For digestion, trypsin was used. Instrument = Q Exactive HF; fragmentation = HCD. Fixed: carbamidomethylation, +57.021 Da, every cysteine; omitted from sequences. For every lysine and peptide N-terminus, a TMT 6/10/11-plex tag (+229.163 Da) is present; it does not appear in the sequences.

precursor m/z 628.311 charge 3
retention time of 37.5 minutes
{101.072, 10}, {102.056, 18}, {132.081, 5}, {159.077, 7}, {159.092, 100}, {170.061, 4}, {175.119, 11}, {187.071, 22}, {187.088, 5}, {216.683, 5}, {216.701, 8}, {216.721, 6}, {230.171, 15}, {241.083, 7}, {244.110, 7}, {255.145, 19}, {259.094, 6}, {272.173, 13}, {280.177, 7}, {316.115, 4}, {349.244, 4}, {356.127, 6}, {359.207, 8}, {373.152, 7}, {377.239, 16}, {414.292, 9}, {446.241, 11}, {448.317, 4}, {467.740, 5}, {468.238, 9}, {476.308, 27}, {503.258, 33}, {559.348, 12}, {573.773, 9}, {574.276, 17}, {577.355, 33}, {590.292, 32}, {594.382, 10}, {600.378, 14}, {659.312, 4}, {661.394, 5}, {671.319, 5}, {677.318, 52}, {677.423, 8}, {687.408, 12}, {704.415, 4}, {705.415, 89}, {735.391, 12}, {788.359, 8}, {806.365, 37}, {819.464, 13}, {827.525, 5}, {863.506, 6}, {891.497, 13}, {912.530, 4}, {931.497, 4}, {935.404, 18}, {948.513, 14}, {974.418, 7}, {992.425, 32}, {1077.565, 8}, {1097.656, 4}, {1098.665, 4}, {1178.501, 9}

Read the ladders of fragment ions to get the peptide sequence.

The 3+ precursor ion, m/z 628.311, has neutral mass 1881.911 Da.

From a start of water plus a proton (19.018), the y ions read from the C-terminal end:
y1 175.119: +156.101 = R
y2 272.173: +97.054 = P
y3 359.207: +87.034 = S
y4 446.241: +87.034 = S
y5 503.258: +57.017 = G
y6 590.292: +87.034 = S
y7 677.318: +87.026 = S
y8 806.365: +129.047 = E
y9 935.404: +129.039 = E
y10 992.425: +57.021 = G
y11 1178.501: +186.076 = W
Difference between MH+ and the last y ion: 704.42 = a gap, not read here

Take a proton (1.007) as the start and read the b series from the N-terminus:
b1 377.239: +376.232 = F with the terminal +229.16
b2 476.308: +99.069 = V
b3 577.355: +101.047 = T
b4 705.415: +128.060 = Q
b5 891.497: +186.082 = W
b6 948.513: +57.016 = G
b7 1077.565: +129.052 = E

The peptide assignment is FVTQWGEESSGSSPR, for which the calculated mass is 1881.906 Da.

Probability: 99%
What each peak is: 175.119 y1 +R, 272.173 y2 +P, 359.207 y3 +S, 446.241 y4 +S, 503.258 y5 +G, 590.292 y6 +S, 677.318 y7 +S, 806.365 y8 +E, 935.404 y9 +E, 992.425 y10 +G, 1178.501 y11 +W, 377.239 b1 +F, 476.308 b2 +V, 577.355 b3 +T, 705.415 b4 +Q, 891.497 b5 +W, 948.513 b6 +G, 1077.565 b7 +E, 255.145 y2-NH3, 659.312 y7-H2O, 788.359 y8-H2O, 974.418 y10-H2O, 559.348 b3-H2O, 687.408 b4-H2O, 931.497 b6-NH3, 349.244 a1, 448.317 a2, 677.423 a4, 159.077 internal GE-CO, 187.071 internal GE, 241.083 internal EE-H2O, 244.110 internal WG, 259.094 internal EE, 316.115 internal GEE, 373.152 internal WGE, 101.072 imm(Q), 102.056 imm(E), 159.092 imm(W), 230.171 tag ion